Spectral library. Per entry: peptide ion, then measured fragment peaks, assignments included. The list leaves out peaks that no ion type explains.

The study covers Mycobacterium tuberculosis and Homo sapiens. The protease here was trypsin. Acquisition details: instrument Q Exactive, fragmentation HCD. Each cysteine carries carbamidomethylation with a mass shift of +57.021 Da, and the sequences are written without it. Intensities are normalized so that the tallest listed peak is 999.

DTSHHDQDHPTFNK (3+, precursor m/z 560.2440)
110.072	999	H immonium
120.081	139	F immonium
129.102	670	y1-H2O
130.086	176	y1-NH3
147.112	210	y1
199.072	56	b2-H2O
261.156	120	y2
441.172	231	b4
496.180	174	HDQD internal
509.274	89	y4
606.326	170	y5
693.258	47	b6
936.337	158	b8
1073.399	48	b9
ID confidence: 0.99